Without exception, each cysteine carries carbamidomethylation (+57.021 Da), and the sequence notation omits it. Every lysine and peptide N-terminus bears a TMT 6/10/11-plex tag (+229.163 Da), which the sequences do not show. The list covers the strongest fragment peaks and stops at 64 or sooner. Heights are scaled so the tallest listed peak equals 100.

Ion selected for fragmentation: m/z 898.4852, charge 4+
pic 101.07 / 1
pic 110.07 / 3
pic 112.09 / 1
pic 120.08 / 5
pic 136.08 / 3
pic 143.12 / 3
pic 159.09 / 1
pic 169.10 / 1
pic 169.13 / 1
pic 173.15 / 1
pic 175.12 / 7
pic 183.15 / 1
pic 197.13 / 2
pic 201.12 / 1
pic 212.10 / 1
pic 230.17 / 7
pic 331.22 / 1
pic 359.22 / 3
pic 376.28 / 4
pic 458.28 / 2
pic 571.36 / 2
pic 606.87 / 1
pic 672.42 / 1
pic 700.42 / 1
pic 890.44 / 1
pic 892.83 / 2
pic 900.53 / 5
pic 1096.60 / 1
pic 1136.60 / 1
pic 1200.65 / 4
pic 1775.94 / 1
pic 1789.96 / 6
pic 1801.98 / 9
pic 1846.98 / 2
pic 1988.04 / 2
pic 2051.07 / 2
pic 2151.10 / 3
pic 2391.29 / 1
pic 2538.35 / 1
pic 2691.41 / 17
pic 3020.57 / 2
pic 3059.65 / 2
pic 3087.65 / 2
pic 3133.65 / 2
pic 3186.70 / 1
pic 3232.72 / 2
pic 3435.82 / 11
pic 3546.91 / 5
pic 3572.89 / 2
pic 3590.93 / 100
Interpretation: EVITIDGVRVEYADGFGLARPSNTTPVVVMR (0.99)
Modified residues: only the fixed ones
Elemental formula: C156[13C]4H261N42[15N]O48S
Calculated mass: 3589.9129 Da
Matched intensity: 81%
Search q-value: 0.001
Neutral mass: 3589.912 Da
Residues whose order the peaks leave open: I5-D6, G7-R9, V10-E11, A13-D14, F16-G17, L18-R20, P21-T25, P26-V27, V29-M30
Assigned peaks:
m/z 112.09: immonium R-NH3
m/z 120.08: immonium F
m/z 136.08: immonium Y
m/z 175.12: y1
m/z 230.17: tag ion
m/z 331.22: a1
m/z 359.22: b1
m/z 458.28: b2
m/z 571.36: b3
m/z 606.87: b9^2+
m/z 672.42: b4
m/z 700.42: y6
m/z 900.53: b6
m/z 1200.65: y11
m/z 1789.96: b14
m/z 1801.98: y17
m/z 1846.98: b15
m/z 1988.04: y19
m/z 2051.07: b17
m/z 2151.10: y20
m/z 2391.29: b20
m/z 2691.41: y25
m/z 3020.57: y28
m/z 3059.65: a27
m/z 3087.65: b27
m/z 3133.65: y29
m/z 3186.70: b28
m/z 3232.72: y30
m/z 3590.93: parent

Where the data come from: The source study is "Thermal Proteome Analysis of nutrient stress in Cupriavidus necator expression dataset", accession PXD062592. The sample material stems from Cupriavidus necator H16. Conditions of this sample: strain: H16; material: cells. The digest was prepared with trypsin. The peptides were measured on Q Exactive. Peaks come from MaxQuant's processed lists, in which most multiply charged fragments are given as 1+.